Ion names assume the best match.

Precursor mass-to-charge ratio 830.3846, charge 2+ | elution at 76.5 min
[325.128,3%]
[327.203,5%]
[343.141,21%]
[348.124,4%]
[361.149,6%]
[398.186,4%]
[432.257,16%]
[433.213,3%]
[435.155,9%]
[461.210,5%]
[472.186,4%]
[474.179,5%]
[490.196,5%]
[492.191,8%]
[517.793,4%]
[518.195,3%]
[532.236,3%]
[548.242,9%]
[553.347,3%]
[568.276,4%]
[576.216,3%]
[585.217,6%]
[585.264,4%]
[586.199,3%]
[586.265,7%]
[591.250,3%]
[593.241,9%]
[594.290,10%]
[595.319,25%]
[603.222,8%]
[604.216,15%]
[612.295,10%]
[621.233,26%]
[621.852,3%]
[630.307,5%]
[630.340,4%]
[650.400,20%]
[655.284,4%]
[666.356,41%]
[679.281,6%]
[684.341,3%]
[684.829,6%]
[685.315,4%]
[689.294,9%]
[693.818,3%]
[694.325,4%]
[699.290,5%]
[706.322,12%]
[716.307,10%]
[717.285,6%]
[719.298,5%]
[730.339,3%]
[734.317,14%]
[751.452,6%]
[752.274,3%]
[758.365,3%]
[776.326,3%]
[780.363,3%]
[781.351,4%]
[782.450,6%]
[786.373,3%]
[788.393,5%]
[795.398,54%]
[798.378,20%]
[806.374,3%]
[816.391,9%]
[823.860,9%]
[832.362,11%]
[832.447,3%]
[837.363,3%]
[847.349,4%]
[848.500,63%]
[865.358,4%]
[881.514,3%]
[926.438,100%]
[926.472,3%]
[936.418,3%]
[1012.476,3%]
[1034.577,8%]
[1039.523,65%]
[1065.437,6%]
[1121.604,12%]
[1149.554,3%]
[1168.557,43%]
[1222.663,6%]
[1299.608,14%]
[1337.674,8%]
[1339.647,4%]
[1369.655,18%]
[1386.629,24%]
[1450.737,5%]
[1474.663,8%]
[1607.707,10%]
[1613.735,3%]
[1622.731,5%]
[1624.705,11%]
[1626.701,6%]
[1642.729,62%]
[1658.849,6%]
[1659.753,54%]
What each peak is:
343.14 b3-H2O
348.12 internal SME
361.15 b3
432.26 y4
435.16 internal SSME
474.18 b4-H2O
492.19 b4
593.24 a5
595.32 y5
603.22 b5-H2O
621.23 b5
666.36 y6
685.32 y12-NH3^2
693.82 y12^2
694.33 y12^2 13C
706.32 a6
716.31 b6-H2O
734.32 b6
795.40 y7
837.36 a7
847.35 b7-H2O
865.36 b7
926.44 y8
1039.52 y9
1065.44 b9
1168.56 y10
1299.61 y11
1386.63 y12
1659.75 p
What it could be: {"WSSMEIMEAYSVAR": "high, 99%"}
Chemical formula: C72H110N18O23S2; Calculated monoisotopic mass: 1658.7433 Da; Error: +6.9 ppm; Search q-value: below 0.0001; Species: Homo sapiens; Neutral mass: 1658.755 Da

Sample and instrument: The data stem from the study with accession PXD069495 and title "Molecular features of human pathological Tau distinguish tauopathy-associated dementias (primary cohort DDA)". The biological material was derived from Homo sapiens. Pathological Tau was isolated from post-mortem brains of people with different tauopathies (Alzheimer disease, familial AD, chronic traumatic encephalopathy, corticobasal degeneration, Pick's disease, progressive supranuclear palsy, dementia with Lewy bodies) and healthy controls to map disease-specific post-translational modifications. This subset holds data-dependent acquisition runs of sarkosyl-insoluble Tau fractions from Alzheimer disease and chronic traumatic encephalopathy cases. The sample: material: cerebral cortex; clinical group: chronic traumatic encephalopathy; extract: sarkosyl-insoluble fraction. Proteins were digested with trypsin. For these measurements the instrument was timsTOF Pro.